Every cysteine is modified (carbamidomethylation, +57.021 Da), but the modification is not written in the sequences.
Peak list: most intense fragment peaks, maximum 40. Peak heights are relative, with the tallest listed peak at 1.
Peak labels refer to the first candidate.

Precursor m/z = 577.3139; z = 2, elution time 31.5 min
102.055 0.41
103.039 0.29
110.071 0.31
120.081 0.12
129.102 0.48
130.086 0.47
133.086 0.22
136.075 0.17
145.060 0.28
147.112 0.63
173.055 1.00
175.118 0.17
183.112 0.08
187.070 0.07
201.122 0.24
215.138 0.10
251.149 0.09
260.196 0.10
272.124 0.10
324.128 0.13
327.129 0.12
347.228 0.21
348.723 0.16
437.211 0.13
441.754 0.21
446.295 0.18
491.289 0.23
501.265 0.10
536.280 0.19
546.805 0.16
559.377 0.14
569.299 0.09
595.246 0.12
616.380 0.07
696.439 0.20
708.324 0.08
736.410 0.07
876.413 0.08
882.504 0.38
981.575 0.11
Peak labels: 147.112 y1 +K | 260.196 y2 +I | 347.228 y3 +S | 446.295 y4 +V | 559.377 y5 +L | 696.439 y6 +H | 348.723 y6++ | 882.504 y8 +GE | 441.754 y8++ | 981.575 y9 +V | 491.289 y9++ | 173.055 b1 +[+43.0058]-E | 272.124 b2 +V | 595.246 b5 +GEH | 708.324 b6 +L | 129.102 y1-H2O | 130.086 y1-NH3 | 876.413 b8-H2O | 145.060 a1 | 183.112 SI-H2O internal | 187.070 GE internal | 201.122 SI internal | 251.149 HL internal | 324.128 GEH internal | 437.211 GEHL internal | 102.055 imm(E) | 110.071 imm(H)
Candidate sequences:
1) [+43.0058]-EVGEHLVSIK (prob. 99%)
Elemental formula: C50H84N14O17
Calculated monoisotopic mass: 1152.6139 Da
Precursor mass error: -0.6 ppm
Matched intensity: 78%
Backbone bonds with an ion: 8 of 9
Protein: Filamin-B (FLNB, O75369)
Species: Homo sapiens
Neutral mass: 1152.613 Da

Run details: The sample originates from Homo sapiens. Sample details: run type: fraction series; strain: HCCLM3; material: cells; health: hepatocellular carcinoma; method: Q Exactive, data-dependent LC-MS/MS. Fragmentation = HCD.